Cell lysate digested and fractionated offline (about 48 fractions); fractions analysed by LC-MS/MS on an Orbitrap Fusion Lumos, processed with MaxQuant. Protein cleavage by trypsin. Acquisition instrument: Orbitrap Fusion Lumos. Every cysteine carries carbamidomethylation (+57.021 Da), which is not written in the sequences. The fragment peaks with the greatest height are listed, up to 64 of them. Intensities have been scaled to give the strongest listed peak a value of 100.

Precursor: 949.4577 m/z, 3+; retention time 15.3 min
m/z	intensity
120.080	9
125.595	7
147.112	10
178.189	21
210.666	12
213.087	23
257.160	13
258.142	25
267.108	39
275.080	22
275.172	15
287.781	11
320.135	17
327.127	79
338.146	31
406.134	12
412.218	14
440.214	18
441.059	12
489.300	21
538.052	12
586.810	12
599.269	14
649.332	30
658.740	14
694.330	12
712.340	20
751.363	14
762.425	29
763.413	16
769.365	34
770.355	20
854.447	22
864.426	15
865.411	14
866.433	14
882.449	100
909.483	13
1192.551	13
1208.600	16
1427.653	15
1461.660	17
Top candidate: EHAFNIGLPDNIVNCNEFLCTLQK (near certain)
PTMs: only the fixed ones; Calculated monoisotopic mass: 2845.3527 Da; Bond coverage: 12 of 23; Order not fixed by the main ion series: E1-H2, F4-N5, P9-E17, T21-L22
Peak annotations: imm F 120.080, y1 147.112, internal PD 213.087, y2-H2O 257.160, y2-NH3 258.142, b2 267.108, internal NC 275.080, y2 275.172, b3-H2O 320.135, internal PDN 327.127, b3 338.146, internal LPDN 440.214, y4 489.300, b5 599.269, y5 649.332, b6-H2O 694.330, b6 712.340, b7-H2O 751.363, y6 762.425, b7 769.365, a8 854.447, b8-H2O 864.426, b8-NH3 865.411, b8 882.449, y7 909.483